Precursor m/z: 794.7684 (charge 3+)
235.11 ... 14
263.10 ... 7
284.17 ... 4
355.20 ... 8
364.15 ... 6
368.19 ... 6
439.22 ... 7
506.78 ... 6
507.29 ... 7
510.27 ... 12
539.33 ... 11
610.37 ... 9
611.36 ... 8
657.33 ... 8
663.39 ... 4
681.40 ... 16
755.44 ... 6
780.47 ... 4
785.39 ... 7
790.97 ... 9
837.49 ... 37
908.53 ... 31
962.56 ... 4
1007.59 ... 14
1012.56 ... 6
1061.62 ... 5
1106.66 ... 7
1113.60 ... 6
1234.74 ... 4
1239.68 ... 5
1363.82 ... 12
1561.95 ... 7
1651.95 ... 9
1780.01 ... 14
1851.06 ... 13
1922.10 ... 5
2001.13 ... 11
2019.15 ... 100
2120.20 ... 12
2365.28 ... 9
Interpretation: DFTPAAQAAFQKVVAGVAAALAHK [0.99]
PTMs: none
Formula: C109H172N30O30
Mass error: -0.9 ppm
Bond coverage: 18 of 23
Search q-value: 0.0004
Observed mass: 2381.283 Da
Assigned peaks:
235.11 ... 14 a2+
263.10 ... 7 b2+
284.17 ... 4 y2+
355.20 ... 8 y3+
364.15 ... 6 b3+
368.19 ... 6 unknown
439.22 ... 7 unknown
506.78 ... 6 unknown
507.29 ... 7 unknown
510.27 ... 12 internal-PAAQAA
539.33 ... 11 y5+
610.37 ... 9 y6+
611.36 ... 8 unknown
657.33 ... 8 unknown
663.39 ... 4 unknown
681.40 ... 16 y7+
755.44 ... 6 y15++
780.47 ... 4 y8+
785.39 ... 7 unknown
790.97 ... 9 y16++
837.49 ... 37 y9+
908.53 ... 31 y10+
962.56 ... 4 unknown
1007.59 ... 14 y11+
1012.56 ... 6 unknown
1061.62 ... 5 unknown
1106.66 ... 7 y12+
1113.60 ... 6 unknown
1234.74 ... 4 unknown
1239.68 ... 5 unknown
1363.82 ... 12 unknown
1561.95 ... 7 unknown
1651.95 ... 9 y17+
1780.01 ... 14 y18+
1851.06 ... 13 y19+
1922.10 ... 5 y20+
2001.13 ... 11 unknown
2019.15 ... 100 y21+
2120.20 ... 12 y22+
2365.28 ... 9 unknown

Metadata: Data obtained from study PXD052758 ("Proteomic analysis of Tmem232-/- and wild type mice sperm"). Origin (species): Mus musculus. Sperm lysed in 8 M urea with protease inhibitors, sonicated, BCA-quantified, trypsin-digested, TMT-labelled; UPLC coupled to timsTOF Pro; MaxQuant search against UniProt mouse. Conditions of this sample: material: sperm from caudal epididymis; time: 8 weeks old; multiplexed genotypes: Tmem232 knockout and wild type. Proteolysis was carried out with trypsin. Run on timsTOF Pro. Where isotope peaks gave a fragment's charge, it was converted to its singly charged m/z.